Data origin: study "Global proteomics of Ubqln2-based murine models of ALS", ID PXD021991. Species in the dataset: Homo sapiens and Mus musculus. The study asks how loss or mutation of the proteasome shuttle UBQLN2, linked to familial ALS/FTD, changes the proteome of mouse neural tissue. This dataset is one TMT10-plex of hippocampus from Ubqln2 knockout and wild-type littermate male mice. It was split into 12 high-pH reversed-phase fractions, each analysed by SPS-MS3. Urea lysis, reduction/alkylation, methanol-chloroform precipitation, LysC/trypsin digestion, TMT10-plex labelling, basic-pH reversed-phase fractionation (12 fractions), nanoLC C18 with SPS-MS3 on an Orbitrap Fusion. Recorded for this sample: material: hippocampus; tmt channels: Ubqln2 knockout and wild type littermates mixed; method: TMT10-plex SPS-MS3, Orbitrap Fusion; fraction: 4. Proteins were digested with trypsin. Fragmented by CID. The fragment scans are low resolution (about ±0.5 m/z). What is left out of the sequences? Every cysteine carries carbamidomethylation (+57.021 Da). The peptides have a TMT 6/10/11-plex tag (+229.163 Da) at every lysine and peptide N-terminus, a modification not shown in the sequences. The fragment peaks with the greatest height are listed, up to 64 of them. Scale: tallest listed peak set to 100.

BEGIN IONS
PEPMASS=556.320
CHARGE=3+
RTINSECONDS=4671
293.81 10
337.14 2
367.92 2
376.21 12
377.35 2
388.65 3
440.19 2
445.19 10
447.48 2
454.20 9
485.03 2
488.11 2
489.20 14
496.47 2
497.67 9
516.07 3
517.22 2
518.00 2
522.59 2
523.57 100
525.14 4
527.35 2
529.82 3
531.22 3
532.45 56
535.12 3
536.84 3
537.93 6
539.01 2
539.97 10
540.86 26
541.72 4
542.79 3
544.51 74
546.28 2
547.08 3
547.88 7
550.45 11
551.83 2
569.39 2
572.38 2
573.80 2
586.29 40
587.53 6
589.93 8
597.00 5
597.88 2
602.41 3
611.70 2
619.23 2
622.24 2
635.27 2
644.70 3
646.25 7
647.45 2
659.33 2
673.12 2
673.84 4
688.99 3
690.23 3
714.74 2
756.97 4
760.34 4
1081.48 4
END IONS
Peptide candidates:
1. ATM(+15.99)ASSLSSPLK [90%]
Modified residues: oxidation on M3 | Molecular formula: C66[13C]8H129N15[15N]2O23S | Matched intensity: 37% | Cleavages seen: 5 of 11 | From protein: 480-kDa ankyrinG (Ank3, W6PPR4) | Position in protein: 1693-1704 | Protein's organism: Mus musculus | Observed mass: 1665.938 Da | Residues the ladder does not order: A1-L7
Peak annotations:
293.81 → y3++
376.21 → y1
377.35 → y1 13C
445.19 → b7-H2O++
454.20 → b7++
489.20 → y2
497.67 → b8++
531.22 → b3-H2O
532.45 → b9-H2O++
550.45 → precursor-H2O+++
586.29 → y3
589.93 → b10++
646.25 → b11++
760.34 → y5
1081.48 → b9